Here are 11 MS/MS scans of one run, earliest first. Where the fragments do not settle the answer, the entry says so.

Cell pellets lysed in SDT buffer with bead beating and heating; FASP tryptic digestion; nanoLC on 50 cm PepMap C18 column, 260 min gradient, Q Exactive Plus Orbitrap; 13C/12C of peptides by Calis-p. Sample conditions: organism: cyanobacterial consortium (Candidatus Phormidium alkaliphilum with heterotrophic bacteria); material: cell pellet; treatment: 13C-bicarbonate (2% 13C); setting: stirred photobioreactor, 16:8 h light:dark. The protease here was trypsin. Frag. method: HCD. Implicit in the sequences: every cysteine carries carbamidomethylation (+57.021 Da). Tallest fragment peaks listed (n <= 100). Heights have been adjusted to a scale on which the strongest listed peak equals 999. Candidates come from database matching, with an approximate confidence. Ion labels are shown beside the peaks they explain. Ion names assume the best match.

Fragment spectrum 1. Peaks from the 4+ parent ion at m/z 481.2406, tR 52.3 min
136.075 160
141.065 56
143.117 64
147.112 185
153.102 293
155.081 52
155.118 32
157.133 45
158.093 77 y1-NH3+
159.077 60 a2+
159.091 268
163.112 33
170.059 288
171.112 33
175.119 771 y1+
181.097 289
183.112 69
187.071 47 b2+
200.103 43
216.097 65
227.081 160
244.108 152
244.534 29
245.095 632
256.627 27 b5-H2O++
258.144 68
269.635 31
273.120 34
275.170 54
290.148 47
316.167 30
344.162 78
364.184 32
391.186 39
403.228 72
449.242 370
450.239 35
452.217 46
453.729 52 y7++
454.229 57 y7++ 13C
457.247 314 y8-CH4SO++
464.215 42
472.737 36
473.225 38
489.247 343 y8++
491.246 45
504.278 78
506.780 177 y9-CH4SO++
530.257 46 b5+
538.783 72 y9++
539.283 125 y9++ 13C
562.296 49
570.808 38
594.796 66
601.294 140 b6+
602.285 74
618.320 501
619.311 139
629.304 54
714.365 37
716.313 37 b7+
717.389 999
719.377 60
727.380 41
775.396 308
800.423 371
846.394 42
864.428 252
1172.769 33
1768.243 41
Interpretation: GEKNTADQVAVEAM(ox)RER isolated at M+2
Match confidence: near certain
Modified residues: oxidation on M14; Molecular formula: C76H130N26O30S; Precursor neutral mass: 1920.933 Da (M+2 peak); Residues whose order the peaks leave open: G1-E2, K3-T5, V11-E16

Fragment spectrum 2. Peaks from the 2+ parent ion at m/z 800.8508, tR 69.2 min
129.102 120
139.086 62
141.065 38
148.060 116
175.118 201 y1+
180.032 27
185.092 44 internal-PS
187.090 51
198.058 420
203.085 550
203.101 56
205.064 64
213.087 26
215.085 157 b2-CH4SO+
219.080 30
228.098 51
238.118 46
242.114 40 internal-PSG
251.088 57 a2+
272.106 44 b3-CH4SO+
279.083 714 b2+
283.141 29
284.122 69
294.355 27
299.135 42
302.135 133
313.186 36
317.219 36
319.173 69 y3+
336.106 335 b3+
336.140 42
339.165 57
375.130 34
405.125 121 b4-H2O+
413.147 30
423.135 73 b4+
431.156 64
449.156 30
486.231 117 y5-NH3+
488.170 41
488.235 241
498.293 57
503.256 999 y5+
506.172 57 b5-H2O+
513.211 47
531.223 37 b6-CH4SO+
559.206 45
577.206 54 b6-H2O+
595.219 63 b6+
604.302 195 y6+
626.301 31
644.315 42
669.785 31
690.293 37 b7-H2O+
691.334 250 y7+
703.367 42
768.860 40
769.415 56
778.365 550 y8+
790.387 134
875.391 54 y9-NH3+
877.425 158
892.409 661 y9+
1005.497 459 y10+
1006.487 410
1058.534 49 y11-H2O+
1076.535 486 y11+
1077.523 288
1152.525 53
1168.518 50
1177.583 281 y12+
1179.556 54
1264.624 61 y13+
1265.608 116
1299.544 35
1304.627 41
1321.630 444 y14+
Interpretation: M(ox)MGSTALNSSTPSGSR isolated at M+1
Match confidence: very likely
Modified residues: oxidation on M1; Molecular formula: C61H106N20O26S2; Precursor neutral mass: 1599.687 Da (M+1 peak); Residues whose order the peaks leave open: M1-M2, P12-S13, G14-S15

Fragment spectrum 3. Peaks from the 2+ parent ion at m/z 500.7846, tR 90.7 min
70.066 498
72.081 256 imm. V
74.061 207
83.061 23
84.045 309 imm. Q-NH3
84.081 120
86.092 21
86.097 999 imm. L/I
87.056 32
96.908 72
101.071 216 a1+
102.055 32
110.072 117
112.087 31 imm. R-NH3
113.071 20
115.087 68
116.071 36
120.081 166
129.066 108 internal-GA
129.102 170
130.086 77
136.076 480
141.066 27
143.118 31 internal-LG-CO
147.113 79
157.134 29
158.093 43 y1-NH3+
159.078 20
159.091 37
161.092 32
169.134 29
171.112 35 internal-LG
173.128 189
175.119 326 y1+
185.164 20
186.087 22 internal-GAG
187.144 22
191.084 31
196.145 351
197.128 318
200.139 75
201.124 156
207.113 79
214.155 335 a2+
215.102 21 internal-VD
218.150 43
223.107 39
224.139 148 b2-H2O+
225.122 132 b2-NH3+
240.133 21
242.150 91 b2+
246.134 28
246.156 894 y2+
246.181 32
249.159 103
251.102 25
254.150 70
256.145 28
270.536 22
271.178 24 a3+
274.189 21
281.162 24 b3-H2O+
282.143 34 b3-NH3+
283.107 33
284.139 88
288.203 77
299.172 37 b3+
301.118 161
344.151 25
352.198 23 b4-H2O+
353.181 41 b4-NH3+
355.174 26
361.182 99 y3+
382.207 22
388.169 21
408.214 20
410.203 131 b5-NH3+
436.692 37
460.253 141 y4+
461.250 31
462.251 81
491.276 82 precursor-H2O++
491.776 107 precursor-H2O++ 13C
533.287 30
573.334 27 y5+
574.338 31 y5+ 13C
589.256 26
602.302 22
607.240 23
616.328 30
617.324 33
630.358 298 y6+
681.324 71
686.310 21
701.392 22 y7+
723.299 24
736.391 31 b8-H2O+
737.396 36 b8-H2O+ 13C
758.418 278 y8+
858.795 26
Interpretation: QLGAGLVDAR isolated at M+1
Match confidence: near certain
Modified residues: none; Molecular formula: C42H74N14O14; Precursor neutral mass: 999.555 Da (M+1 peak); Residues whose order the peaks leave open: Q1-L2

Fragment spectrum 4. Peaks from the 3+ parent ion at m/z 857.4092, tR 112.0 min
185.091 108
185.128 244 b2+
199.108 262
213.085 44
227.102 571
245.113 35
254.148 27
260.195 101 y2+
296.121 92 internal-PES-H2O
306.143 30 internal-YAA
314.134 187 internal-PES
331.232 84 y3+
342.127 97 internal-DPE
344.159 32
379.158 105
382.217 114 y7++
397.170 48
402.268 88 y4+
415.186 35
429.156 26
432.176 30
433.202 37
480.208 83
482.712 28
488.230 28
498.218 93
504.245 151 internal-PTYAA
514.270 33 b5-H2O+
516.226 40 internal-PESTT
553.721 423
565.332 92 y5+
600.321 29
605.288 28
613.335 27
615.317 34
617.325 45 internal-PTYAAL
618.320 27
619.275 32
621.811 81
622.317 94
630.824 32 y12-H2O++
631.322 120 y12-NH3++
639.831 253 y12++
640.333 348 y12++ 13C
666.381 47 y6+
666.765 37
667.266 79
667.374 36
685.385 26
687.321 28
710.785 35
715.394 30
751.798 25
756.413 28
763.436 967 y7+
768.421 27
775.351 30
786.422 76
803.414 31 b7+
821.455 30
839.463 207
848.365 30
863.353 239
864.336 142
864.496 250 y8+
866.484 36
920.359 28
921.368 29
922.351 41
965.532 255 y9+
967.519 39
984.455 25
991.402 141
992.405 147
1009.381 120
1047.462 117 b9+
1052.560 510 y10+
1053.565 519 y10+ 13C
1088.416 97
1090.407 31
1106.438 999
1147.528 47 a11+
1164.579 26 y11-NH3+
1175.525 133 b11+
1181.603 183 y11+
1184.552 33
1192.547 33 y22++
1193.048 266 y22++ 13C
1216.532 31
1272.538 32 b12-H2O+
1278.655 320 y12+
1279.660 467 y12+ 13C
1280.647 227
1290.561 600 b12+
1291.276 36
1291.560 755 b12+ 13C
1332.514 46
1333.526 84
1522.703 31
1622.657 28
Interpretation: AIPSYRDEDGADPESTTPTYAALK isolated at M+2
Match confidence: near certain
Modified residues: none; Molecular formula: C111H170N28O42; Precursor neutral mass: 2569.206 Da (M+2 peak); Residues whose order the peaks leave open: A1-I2, P3-D7, E8-D9, G10-A11, L23-K24

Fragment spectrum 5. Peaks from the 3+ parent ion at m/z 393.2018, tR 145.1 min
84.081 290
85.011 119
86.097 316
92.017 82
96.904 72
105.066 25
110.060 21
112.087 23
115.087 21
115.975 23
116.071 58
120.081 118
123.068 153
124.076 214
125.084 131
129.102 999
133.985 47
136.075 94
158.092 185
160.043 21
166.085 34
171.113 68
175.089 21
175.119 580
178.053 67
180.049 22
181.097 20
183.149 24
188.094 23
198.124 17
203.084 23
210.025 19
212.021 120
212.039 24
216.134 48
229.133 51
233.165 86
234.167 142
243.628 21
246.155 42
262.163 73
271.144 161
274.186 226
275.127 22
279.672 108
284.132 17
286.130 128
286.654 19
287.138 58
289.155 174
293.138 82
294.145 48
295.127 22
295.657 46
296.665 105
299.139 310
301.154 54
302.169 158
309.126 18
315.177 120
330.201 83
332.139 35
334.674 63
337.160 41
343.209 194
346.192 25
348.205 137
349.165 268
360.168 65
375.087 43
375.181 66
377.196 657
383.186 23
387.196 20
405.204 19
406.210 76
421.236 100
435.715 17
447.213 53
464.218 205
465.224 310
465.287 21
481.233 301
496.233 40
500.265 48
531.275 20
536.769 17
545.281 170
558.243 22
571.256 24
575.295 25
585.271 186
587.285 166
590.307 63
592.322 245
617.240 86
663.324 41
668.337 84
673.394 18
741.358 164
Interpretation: unassigned
Precursor neutral mass: 1176.584 Da

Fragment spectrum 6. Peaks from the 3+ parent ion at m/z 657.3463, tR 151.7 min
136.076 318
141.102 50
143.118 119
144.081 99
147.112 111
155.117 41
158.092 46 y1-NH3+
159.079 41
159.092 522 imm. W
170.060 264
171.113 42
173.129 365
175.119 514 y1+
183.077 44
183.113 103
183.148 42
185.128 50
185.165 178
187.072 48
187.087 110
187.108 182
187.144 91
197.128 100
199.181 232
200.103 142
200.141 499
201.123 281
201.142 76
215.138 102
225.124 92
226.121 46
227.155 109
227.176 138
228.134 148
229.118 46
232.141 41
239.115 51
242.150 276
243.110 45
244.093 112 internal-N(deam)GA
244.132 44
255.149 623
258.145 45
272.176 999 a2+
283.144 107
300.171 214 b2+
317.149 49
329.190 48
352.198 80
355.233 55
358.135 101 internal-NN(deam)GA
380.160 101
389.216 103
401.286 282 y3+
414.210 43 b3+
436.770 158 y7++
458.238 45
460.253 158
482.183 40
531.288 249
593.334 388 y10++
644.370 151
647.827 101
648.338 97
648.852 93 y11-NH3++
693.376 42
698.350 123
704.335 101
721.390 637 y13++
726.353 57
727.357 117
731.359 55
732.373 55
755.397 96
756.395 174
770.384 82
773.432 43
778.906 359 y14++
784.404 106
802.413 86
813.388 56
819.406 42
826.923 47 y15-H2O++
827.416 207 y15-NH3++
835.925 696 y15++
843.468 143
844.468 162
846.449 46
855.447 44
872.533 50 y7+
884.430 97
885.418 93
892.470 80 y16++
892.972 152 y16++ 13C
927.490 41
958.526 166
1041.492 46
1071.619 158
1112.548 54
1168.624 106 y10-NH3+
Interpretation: WLNN(deam)GAQPTDTVRDILR
Match confidence: very likely
Modified residues: deamidation on N4; Molecular formula: C85H136N26O28; Error: +7.8 ppm; Precursor neutral mass: 1969.017 Da; Residues whose order the peaks leave open: G5-Q7, P8-D10, T11-D14

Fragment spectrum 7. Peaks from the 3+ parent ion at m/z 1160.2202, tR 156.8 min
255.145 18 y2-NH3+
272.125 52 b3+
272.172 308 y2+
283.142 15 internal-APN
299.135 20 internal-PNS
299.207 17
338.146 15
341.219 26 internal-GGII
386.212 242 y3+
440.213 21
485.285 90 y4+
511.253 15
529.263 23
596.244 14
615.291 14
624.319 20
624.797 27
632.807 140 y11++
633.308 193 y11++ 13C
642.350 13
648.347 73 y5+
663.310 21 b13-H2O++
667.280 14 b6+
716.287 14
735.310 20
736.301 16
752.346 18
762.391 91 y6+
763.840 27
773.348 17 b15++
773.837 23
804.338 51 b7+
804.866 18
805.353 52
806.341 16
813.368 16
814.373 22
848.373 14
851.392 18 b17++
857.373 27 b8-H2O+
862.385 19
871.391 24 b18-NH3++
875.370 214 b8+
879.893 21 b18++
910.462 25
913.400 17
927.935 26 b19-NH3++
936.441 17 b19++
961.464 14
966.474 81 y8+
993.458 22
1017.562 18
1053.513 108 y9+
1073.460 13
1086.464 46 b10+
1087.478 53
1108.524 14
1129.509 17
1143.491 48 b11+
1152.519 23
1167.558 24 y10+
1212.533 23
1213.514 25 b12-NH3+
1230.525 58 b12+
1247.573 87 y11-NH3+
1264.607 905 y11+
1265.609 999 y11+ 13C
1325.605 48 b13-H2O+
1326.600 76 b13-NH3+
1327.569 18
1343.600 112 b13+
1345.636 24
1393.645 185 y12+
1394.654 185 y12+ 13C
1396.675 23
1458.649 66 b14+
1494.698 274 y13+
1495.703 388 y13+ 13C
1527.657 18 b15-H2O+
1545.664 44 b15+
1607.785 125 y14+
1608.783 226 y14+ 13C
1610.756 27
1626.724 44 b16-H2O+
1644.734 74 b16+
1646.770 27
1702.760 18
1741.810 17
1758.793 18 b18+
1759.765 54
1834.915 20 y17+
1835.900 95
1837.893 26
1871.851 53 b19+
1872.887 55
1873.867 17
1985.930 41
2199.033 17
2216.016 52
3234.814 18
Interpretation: AAEYMTHAPNGSIN(deam)SVGGIITEPNSGFNYVNPR
Match confidence: near certain
Modified residues: deamidation on N14; Molecular formula: C151H228N42O51S; Error: +3.7 ppm; Precursor neutral mass: 3477.639 Da; Residues whose order the peaks leave open: A1-E3, Y4-T6, P9-N10, G26-F27, P32-R33

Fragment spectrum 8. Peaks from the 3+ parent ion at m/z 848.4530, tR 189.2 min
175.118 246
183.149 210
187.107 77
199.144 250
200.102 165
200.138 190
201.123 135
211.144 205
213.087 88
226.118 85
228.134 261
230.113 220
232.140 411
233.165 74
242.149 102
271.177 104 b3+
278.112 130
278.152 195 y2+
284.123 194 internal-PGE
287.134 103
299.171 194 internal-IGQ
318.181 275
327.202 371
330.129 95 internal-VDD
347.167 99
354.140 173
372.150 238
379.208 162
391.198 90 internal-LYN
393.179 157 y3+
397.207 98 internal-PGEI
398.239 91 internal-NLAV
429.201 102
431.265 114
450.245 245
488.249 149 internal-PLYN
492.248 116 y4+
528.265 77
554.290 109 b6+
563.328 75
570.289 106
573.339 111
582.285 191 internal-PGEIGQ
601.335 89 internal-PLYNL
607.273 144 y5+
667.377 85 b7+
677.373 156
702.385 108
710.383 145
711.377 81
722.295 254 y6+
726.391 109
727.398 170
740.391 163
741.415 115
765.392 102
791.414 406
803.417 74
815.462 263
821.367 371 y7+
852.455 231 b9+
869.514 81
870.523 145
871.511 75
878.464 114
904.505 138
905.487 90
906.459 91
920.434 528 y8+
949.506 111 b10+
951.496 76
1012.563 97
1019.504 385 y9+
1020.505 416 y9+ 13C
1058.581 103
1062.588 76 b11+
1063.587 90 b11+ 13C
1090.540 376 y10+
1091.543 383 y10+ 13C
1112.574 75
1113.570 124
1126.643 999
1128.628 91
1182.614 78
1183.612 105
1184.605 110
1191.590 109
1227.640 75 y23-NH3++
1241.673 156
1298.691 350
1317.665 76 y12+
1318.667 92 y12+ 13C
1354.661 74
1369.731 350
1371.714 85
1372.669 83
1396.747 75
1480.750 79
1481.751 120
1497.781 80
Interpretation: AAKPGEIGQPLYNLAVVVDDVDMK isolated at M+1
Match confidence: very likely
Modified residues: none; Molecular formula: C113H184N28O36S; Precursor neutral mass: 2542.337 Da (M+1 peak); Residues whose order the peaks leave open: A1-K3, P4-E6, G8-Q9, N13-L14, M23-K24

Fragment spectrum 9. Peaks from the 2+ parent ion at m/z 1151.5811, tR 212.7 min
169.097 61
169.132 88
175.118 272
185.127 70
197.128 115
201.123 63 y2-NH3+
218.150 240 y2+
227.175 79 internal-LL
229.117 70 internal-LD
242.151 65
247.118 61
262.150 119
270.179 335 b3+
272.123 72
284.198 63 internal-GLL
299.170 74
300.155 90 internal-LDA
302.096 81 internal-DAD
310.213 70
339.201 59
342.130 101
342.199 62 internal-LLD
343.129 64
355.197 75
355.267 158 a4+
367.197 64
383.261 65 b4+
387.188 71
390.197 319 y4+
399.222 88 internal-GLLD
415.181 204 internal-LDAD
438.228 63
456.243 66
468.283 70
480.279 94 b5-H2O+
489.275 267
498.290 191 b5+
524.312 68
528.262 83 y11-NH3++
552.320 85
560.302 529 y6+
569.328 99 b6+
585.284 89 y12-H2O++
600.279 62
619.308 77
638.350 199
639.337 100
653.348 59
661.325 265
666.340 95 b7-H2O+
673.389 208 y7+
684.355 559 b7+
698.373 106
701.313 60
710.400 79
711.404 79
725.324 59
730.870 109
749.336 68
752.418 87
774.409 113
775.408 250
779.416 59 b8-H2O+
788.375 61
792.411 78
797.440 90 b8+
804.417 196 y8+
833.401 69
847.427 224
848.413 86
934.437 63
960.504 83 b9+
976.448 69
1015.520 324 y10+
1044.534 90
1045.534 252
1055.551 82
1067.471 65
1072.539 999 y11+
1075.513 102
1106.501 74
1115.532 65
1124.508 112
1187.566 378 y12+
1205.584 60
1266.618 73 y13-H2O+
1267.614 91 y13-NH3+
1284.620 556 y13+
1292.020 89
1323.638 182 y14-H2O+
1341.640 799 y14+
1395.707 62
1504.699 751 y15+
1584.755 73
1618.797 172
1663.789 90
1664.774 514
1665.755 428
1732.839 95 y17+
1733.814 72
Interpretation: VGLLDADIYGPN(deam)GPNMLGLGDAK isolated at M+1
Match confidence: very likely
Modified residues: deamidation on N12; Molecular formula: C101H161N25O34S; Precursor neutral mass: 2301.148 Da (M+1 peak); Residues whose order the peaks leave open: V1-L3, P14-N15, G18-L19, G20-D21, A22-K23

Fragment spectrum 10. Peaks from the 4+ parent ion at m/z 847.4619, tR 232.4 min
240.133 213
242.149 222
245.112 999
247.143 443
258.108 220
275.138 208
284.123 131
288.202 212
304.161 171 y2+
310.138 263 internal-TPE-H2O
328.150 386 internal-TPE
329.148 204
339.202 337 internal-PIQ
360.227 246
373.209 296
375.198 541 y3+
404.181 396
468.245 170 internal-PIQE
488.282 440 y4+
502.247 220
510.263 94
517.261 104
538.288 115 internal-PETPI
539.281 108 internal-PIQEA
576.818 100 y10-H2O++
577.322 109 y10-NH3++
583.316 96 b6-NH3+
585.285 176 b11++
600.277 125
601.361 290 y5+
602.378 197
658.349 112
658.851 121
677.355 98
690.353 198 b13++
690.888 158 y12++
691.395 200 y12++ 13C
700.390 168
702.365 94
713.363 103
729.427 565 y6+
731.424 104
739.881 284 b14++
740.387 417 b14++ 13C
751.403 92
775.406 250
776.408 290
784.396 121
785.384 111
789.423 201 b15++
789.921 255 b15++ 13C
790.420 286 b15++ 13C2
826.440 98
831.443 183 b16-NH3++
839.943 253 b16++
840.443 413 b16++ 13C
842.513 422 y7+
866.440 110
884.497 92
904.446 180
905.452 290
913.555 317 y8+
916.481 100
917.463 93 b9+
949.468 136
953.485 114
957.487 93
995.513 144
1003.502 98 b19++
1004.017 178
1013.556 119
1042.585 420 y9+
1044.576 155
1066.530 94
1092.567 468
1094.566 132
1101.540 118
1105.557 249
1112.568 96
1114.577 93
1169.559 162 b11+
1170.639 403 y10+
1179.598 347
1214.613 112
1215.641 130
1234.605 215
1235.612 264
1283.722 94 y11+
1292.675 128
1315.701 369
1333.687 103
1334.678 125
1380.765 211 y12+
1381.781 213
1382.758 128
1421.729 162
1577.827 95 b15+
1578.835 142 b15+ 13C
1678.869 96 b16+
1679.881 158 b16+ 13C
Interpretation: VKSVADVMSHDPIVVTPETPIQEAIQIIAER isolated at M+1
Match confidence: near certain
Modified residues: none; Molecular formula: C149H249N39O48S; Precursor neutral mass: 3385.818 Da (M+1 peak); Residues whose order the peaks leave open: V1-S9, H10-D11, P12-I13, P17-T19, E30-R31

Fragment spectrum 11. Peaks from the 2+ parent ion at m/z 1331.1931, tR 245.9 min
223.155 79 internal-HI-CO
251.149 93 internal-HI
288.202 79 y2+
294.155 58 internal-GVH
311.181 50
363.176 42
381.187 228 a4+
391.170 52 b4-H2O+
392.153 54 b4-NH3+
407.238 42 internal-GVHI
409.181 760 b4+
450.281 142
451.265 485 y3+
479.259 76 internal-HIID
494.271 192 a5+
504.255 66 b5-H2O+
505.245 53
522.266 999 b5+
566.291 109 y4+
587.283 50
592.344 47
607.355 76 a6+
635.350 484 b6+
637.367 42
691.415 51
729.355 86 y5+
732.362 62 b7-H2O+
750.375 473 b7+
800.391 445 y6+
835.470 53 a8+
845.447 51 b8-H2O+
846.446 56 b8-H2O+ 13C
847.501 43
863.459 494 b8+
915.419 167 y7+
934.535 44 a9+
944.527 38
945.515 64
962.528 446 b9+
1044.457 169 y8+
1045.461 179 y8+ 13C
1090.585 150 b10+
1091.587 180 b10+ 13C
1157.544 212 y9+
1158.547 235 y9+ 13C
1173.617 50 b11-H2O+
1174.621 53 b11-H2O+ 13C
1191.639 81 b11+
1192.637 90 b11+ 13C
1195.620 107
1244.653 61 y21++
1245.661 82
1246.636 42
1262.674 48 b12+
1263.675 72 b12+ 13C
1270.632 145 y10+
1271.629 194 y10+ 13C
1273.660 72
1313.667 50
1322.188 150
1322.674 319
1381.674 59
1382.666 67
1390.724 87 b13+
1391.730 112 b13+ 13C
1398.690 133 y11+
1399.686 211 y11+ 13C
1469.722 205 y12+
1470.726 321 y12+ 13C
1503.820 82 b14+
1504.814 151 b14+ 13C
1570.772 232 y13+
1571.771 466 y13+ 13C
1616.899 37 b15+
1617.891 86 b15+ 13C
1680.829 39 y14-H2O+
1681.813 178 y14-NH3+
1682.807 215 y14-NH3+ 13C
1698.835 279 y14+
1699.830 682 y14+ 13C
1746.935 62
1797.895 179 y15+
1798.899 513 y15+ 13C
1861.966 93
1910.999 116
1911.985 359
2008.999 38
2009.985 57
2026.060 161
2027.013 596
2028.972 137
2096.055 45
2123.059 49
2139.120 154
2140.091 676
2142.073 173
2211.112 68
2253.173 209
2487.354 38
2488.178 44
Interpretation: N(deam)GVHIIDLVQTAQLLEDAYDYLR isolated at M+1
Match confidence: very likely
Modified residues: deamidation on N1; Molecular formula: C119H186N30O39; Precursor neutral mass: 2660.372 Da (M+1 peak); Residues whose order the peaks leave open: N1-G2, V3-H4, L22-R23